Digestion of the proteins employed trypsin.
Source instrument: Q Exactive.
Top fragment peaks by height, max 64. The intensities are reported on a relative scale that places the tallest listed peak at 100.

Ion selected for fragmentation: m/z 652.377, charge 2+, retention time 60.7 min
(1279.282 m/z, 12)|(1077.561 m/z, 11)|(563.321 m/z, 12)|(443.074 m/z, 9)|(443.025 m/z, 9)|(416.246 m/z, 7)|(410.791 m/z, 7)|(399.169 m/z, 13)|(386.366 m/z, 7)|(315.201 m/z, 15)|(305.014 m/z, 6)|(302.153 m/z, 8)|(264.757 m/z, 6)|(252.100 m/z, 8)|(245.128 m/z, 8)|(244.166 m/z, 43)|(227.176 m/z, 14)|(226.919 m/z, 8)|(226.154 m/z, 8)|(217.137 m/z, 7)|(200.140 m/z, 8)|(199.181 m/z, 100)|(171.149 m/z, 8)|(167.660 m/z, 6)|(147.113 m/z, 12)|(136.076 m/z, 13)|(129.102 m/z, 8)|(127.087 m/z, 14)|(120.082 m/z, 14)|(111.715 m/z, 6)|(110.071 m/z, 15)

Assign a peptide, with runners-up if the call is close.
LLNGPFVFTAPK
Est. probability: 0.99

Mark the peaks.
- immonium F, 120.082
- y1-H2O+, 129.102
- y1+, 147.113
- a2+, 199.181
- y2-H2O+, 226.154
- b2+, 227.176
- y2+, 244.166
- internal PF, 245.128
- y3+, 315.201
- y4+, 416.246
- y5+, 563.321
- y10+, 1077.561

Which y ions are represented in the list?
y1, y2, y3, y4, y5 and y10.